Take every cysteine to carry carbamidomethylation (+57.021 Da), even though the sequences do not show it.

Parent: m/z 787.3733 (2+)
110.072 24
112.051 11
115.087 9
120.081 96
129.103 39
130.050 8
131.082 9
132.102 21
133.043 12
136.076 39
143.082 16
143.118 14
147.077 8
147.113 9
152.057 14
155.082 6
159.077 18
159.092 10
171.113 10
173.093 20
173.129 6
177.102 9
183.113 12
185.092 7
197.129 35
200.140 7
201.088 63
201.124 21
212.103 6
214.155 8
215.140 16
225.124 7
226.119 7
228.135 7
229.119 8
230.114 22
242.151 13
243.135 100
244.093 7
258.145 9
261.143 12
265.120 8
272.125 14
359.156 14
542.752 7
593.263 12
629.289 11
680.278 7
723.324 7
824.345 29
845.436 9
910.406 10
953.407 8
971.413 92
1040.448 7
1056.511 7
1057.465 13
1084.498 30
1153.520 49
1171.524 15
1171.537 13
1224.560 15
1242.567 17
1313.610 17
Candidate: KYDADSSGFISAAEL, 0.99
PTMs: none
Elemental formula: C69H104N16O26
Calculated mass: 1572.7308 Da
Error: +0.8 ppm
Intensity explained: 67%
Cleavages seen: 8 of 14
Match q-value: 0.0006
Species: Mus musculus
Termini: one end was not made by the enzyme
Order taken from the database: K1-D5, S6-G8
Fragment assignments:
132.102: y1
261.143: y2
593.263: b5
824.345: b8
971.413: b9
1084.498: b10
542.752: b10²⁺
1171.524: b11
1242.567: b12
1313.610: b13
243.135: y2-H2O
953.407: b9-H2O
1153.520: b11-H2O
1224.560: b12-H2O
115.087: int. AA-CO
131.082: int. SA-CO
143.082: int. AA
159.077: int. SA
173.093: int. AE-CO
173.129: int. IS-CO
183.113: int. IS-H2O
201.088: int. AE
201.124: int. IS
212.103: int. SAA-H2O
230.114: int. SAA
272.125: int. AAE
359.156: int. SAAE
120.081: F immonium
136.076: Y immonium

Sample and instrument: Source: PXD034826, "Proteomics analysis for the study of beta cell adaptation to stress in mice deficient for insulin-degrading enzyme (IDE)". The sample material stems from Mus musculus. Sample details: strain: NOD; material: pancreatic islets. The protease here was trypsin. The instrument was timsTOF. The software merged each recognised isotope cluster into one peak at charge 1.